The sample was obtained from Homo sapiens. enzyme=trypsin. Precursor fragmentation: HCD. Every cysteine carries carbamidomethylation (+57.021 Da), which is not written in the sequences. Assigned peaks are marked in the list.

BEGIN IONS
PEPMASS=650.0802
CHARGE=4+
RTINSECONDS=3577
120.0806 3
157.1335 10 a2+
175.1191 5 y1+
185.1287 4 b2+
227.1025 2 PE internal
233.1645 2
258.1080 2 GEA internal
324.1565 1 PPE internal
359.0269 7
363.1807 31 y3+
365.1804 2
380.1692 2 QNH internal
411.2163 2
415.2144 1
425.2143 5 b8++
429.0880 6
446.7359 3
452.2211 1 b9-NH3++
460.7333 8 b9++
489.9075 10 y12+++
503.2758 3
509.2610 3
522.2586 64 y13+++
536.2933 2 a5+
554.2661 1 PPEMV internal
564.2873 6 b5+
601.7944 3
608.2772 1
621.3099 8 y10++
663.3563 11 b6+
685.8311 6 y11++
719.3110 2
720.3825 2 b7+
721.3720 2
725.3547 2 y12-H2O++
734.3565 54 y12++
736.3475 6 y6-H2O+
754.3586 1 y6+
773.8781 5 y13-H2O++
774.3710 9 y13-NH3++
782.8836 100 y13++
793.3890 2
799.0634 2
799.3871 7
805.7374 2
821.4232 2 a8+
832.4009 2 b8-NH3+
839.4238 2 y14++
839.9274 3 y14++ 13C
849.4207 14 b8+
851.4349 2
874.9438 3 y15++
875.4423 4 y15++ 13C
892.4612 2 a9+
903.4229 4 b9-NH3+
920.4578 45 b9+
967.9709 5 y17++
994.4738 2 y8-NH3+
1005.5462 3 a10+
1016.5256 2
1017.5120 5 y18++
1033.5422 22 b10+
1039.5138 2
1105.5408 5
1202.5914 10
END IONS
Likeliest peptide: ALQNHVGEALPPEMVTRLYDGMR
Est. probability: 99%
Runners-up: none in contention
Mods: none | Molecular formula: C112H181N33O34S2 | Intensity explained: 86% | From protein: MTOR-associated protein MEAK7 (MEAK7, Q6P9B6) | Measured neutral mass: 2596.292 Da | Order taken from the database: A1-L2, Q3-H5, M14-R17, L18-D20, G21-M22